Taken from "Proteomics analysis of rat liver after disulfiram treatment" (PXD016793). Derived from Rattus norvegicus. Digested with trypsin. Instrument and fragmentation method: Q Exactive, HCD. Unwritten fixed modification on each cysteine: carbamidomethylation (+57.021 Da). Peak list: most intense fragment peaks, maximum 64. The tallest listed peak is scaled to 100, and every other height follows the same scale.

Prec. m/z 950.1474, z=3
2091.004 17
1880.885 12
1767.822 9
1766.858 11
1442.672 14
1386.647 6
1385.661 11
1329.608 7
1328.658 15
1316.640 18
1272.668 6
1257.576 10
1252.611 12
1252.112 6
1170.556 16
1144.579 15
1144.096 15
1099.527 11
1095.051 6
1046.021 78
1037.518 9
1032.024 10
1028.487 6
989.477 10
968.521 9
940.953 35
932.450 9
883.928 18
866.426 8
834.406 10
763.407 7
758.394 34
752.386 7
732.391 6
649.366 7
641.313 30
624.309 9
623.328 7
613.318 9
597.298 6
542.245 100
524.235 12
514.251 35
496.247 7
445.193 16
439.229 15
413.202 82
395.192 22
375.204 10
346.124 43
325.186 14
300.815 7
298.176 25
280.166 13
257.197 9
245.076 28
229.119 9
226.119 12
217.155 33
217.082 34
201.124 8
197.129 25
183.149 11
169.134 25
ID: KKPSEAEEEAASAGGPQVNPIPVTDEVV (very high)
Modifications: none
Mass error: +2.3 ppm
Intensity explained: 67%
Backbone bonds with an ion: 15 of 27
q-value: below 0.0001
Protein's organism: Rattus norvegicus
Precursor neutral mass: 2847.420 Da
Matched peaks: {"217.16": "y(2)", "758.39": "y(7)", "968.52": "y(9)", "257.20": "b(2)", "1028.49": "b(9)", "1099.53": "b(10)", "1170.56": "b(11)", "1257.58": "b(12)", "1385.66": "b(14)", "1442.67": "b(15)", "834.41": "b(17)++", "1766.86": "b(18)", "883.93": "b(18)++", "1880.89": "b(19)", "940.95": "b(19)++", "989.48": "b(20)++", "2091.00": "b(21)", "1046.02": "b(21)++", "1144.10": "b(23)++", "1252.11": "b(25)++", "1316.64": "b(26)++", "752.39": "b(7)-H2O", "932.45": "b(19)-NH3++", "1037.52": "b(21)-NH3++", "280.17": "int. PVT-H2O", "298.18": "int. PVT", "325.19": "int. PQV", "346.12": "int. TDE", "413.20": "int. PVTD", "439.23": "int. PQVN", "445.19": "int. VTDE", "542.25": "int. PVTDE", "641.31": "int. PVTDEV", "649.37": "int. PQVNPI", "1252.61": "b(25)++ iso1"}